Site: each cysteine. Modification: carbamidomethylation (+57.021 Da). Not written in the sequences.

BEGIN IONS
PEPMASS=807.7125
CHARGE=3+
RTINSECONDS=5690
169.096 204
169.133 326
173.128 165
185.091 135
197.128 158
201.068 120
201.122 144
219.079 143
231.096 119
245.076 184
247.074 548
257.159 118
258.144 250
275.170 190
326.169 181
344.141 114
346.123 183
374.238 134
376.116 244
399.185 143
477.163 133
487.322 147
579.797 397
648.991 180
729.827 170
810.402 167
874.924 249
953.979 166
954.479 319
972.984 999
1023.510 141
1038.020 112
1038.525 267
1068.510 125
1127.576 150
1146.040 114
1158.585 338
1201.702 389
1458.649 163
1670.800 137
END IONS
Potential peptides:
1. MDETPVEMTEVTDRANDIVQK (strong, 90%)
PTMs: none
Elemental formula: C99H165N27O39S2
Theoretical neutral mass: 2420.1199 Da
Precursor error: -1.8 ppm
Intensity explained: 44%
Protein: Exosome complex component RRP45 (EXOSC9, A0A671YY20)
Protein positions: 298-318
Measured neutral mass: 2420.116 Da
Residues whose order the peaks leave open: M1-D2, P5-V6, M8-D17, Q20-K21
Assignments: 219.079 [a(2)], 247.074 [b(2)], 257.159 [y(2)-H2O], 258.144 [y(2)-NH3], 275.170 [y(2)], 326.169 [internal PVE], 346.123 [internal DET], 374.238 [y(3)], 376.116 [b(3)], 477.163 [b(4)], 487.322 [y(4)], 810.402 [y(14)++], 874.924 [y(15)++], 972.984 [y(17)++], 1023.510 [y(18)++]

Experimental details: The sample was sourced from Sparus aurata. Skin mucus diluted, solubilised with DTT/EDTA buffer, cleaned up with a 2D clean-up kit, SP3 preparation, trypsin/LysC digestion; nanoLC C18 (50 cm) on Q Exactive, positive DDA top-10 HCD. The sample: material: skin mucus; treatment: hypoxia. The proteins had been digested by trypsin. The peptides were measured on Q Exactive.